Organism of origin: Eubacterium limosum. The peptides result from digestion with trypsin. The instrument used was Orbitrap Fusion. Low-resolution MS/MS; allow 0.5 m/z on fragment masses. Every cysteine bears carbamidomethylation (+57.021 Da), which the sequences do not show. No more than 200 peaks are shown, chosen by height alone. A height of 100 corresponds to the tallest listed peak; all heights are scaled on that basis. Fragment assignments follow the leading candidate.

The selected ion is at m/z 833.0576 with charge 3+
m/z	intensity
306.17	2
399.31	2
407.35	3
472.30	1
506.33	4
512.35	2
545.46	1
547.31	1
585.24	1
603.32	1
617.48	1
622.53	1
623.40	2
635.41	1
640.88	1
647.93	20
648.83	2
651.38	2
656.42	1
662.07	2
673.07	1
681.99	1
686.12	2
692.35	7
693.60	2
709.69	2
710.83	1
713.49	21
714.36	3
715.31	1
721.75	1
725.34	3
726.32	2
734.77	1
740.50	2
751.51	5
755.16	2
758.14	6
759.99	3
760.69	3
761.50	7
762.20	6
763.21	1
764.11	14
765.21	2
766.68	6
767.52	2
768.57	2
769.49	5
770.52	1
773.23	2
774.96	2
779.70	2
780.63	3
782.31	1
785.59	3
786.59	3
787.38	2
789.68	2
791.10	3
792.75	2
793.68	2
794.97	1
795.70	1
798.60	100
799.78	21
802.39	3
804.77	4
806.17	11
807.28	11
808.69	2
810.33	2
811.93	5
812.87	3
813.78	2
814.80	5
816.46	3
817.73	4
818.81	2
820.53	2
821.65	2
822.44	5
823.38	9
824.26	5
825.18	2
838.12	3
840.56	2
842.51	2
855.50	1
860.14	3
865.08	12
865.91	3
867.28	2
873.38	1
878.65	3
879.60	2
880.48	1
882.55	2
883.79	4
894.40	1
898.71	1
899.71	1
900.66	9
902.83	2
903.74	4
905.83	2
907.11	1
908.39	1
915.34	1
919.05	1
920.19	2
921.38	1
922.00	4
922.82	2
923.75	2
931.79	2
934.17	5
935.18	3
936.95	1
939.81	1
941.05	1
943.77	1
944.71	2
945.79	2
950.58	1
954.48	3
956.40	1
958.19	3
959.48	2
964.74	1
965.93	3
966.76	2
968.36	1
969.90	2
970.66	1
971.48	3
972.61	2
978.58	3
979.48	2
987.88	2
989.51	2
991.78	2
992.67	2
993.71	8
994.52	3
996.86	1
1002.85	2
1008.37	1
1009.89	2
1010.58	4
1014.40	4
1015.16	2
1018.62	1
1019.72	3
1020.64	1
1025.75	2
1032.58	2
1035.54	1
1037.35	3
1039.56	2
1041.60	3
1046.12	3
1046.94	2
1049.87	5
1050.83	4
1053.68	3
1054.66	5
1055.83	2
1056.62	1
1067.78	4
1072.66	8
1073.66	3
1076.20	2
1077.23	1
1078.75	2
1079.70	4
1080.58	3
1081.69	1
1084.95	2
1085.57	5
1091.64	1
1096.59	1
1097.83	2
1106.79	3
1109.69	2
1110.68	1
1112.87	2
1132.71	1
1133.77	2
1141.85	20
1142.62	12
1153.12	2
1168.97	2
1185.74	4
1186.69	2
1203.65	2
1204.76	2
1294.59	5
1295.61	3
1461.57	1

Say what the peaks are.
y4 at 506.33, y6 at 692.35, y7 at 823.38, y8 at 954.48, y11 at 1294.59, y11²⁺ at 647.93, y12²⁺ at 713.49, y13²⁺ at 764.11, y15²⁺ at 865.08, y18²⁺ at 993.71, b8 at 769.49, b10 at 971.48, b11 at 1072.66, b12 at 1203.65, b8-H2O at 751.51, b8 13C at 770.52, y7 13C at 824.26, b10 13C at 972.61, b11 13C at 1073.66, y11 13C at 1295.61

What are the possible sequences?
ADVIIGSIAMTMPNEMMGEVTMR (almost certain, 99%)

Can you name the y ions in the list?
y4, y6, y7, y8, y11, y12, y13, y15 and y18.